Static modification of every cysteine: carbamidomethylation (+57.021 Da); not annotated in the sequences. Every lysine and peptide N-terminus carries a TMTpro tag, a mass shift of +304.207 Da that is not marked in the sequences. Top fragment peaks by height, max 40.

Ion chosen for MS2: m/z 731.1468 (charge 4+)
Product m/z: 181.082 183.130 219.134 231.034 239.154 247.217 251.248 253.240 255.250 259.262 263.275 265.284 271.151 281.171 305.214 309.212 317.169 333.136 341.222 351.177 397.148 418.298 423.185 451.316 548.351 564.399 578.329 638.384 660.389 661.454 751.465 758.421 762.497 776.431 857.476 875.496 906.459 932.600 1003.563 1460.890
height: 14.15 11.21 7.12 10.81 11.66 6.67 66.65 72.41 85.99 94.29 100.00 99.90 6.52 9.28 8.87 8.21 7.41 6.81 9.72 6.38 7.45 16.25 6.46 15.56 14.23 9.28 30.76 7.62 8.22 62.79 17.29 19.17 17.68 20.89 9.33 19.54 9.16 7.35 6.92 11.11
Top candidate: LCPTVQLEDICNNQGLTPLK
Confidence: 99%
PTMs: only the fixed ones
Calculated monoisotopic mass: 2920.5647 Da
Mass error: -2.3 ppm
Intensity explained: 25%
Backbone bonds with an ion: 10 of 19
Precursor neutral mass: 2920.558 Da
Order not shown by the fragments: P3-T4, L7-Q14, G15-L16
Peak annotations: 661.45 is y3 | 578.33 is b2 | 776.43 is b4 | 875.50 is b5 | 758.42 is b4-H2O | 762.50 is y4 | 418.30 is b1 | 451.32 is y1 | 857.48 is b5-H2O | 564.40 is y2 | 305.21 is whole tag | 932.60 is y6 | 1003.56 is b6

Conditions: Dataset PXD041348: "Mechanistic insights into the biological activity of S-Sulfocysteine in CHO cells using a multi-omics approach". This one is from Cricetulus griseus. The sample: run type: fraction series; strain: CHO-K1 GS; material: cells; extract: tryptic peptides, high pH reversed-phase fraction; fraction: fraction 3. The proteins had been digested by trypsin. Analysis was carried out on timsTOF Pro.